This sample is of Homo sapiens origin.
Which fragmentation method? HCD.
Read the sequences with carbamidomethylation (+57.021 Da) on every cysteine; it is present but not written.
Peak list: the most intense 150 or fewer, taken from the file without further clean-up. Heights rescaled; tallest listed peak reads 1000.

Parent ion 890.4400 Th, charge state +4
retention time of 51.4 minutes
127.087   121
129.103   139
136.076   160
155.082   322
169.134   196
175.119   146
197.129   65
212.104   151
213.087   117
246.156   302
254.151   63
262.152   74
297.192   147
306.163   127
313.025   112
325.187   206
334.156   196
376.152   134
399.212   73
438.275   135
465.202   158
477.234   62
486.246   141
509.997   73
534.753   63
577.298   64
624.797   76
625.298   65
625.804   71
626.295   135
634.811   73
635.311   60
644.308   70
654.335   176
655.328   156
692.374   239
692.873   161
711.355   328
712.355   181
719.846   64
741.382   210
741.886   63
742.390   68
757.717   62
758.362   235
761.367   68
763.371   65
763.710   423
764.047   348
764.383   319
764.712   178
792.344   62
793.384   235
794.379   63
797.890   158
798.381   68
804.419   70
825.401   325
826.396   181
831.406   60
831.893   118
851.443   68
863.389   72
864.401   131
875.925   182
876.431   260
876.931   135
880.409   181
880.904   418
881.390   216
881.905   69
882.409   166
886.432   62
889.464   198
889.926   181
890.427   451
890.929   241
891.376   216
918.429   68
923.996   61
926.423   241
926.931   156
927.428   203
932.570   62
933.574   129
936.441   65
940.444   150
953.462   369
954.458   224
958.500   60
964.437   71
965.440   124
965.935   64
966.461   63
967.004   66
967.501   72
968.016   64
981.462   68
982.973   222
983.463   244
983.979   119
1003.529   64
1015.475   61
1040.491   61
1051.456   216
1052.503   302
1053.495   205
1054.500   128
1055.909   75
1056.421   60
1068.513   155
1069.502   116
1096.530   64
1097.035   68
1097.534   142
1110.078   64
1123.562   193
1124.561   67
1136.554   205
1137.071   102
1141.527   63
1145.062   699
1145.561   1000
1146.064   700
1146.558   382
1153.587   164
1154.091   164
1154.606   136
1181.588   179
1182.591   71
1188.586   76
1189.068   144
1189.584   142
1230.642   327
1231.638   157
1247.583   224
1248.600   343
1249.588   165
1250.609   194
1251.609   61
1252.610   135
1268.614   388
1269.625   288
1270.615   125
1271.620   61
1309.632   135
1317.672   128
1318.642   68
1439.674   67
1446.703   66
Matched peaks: 175.119 y_1 +R; 262.152 y_2 +S; 399.212 y_3 +H; 486.246 y_4 +S; 654.335 y_6 +PA; 711.355 y_7 +G; 825.401 y_8 +N; 953.462 y_9 +Q; 477.234 y_9++; 1123.562 y_11 +AV; 1252.610 y_12 +E; 1309.632 y_13 +G; 655.328 y_13++; 719.846 y_14++ +E; 797.890 y_16++ +GV; 875.925 y_18++ +GV; 1097.534 y_22++; 197.129 b_2 +PV; 325.187 b_3 +Q; 936.441 y_9-NH3; 1145.062 b_23-H2O++; 169.134 a_2; 297.192 a_3; 212.104 PGG internal; 438.275 PGGLL internal; 712.355 y_7 M+1; 876.431 y_18++ M+1; 876.931 y_18++ M+2; 954.458 y_9 M+1; 1124.561 y_11 M+1; 1145.561 b_23-H2O++ M+1; 1146.064 b_23-H2O++ M+2; 1146.558 b_23-H2O++ M+3
Best candidate: PVQEDKGEQLSPGGLLCGVGVEGEAVQNGPASHSR
Match confidence: 80%
Other candidates: PVQEDKGEQLSGPGLLCGVGVEGEAVQNGPASHSR, 20%
The order of two neighbouring residues is in doubt.